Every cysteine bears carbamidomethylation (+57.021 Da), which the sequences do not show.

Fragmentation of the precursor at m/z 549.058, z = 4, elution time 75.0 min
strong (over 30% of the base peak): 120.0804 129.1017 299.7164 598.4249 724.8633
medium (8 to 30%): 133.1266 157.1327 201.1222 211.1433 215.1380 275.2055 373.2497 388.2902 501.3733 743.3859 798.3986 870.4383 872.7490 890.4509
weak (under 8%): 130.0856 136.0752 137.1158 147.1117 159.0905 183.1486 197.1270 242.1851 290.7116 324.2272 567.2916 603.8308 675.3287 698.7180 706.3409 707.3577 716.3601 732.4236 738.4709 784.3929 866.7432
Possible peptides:
- VGDKTELFKDLSDFPLIKK	very high, 99%
Molecular formula: C102H165N23O30
Monoisotopic mass: 2192.2093 Da
Share of listed intensity explained: 76%
Taxon: Homo sapiens
Stretches of unproven order: G2-L7, K9-D10, L11-D13
Marked peaks:
  120.0804 immonium F
  129.1017 a2
  130.0856 y1-NH3
  147.1117 y1
  183.1486 int(PL-CO)
  201.1222 int(LS)
  211.1433 int(PL)
  242.1851 int(IK)
  275.2055 y2
  299.7164 y5++
  324.2272 int(PLI)
  373.2497 y6++
  388.2902 y3
  501.3733 y4
  567.2916 b10++
  598.4249 y5
  698.7180 y18+++
  724.8633 b13++
  743.3859 b7
  798.3986 b14++
  890.4509 b8

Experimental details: Organism of origin: Homo sapiens. Sample details: extract: whole proteome; method: triplex SILAC (light/medium/heavy), basic reversed-phase fractionation, Q Exactive; silac mix: light lenalidomide 1 uM, medium lenalidomide 10 uM, heavy DMSO; fraction: 23. Proteins were digested with trypsin. Fragmentation by HCD.